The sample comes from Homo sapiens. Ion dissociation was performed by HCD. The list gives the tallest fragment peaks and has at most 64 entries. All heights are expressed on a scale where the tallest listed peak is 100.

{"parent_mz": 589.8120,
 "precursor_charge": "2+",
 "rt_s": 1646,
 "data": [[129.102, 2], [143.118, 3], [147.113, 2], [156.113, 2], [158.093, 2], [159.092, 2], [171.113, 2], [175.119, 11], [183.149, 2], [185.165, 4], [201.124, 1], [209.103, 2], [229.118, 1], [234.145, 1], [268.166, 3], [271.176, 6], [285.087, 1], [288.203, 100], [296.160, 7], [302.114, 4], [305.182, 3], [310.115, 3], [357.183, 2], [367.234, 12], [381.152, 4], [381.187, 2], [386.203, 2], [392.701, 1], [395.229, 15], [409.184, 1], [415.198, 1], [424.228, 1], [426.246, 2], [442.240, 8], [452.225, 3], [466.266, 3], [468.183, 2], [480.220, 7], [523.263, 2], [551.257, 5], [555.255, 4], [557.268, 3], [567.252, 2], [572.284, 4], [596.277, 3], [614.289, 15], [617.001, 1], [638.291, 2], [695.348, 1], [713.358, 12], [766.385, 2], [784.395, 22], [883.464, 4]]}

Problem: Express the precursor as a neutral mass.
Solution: That works out to 1177.609 Da: (m/z − 1.00728) × 2.

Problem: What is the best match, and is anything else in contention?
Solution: [-17.0265]-QALVAVGDHASK (prob. 99%)

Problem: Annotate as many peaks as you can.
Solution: 129.102 is y1-H2O | 147.113 is y1 | 234.145 is y2 | 268.166 is a3 | 296.160 is b3 | 305.182 is y3 | 310.115 is int(GDH) | 357.183 is y7++ | 367.234 is a4 | 381.152 is int(GDHA) | 392.701 is y8++ | 395.229 is b4 | 409.184 is int(VGDH) | 424.228 is y4-H2O | 442.240 is y4 | 466.266 is b5 | 557.268 is y5 | 596.277 is y6-H2O | 614.289 is y6 | 695.348 is y7-H2O | 713.358 is y7 | 766.385 is y8-H2O | 784.395 is y8 | 883.464 is y9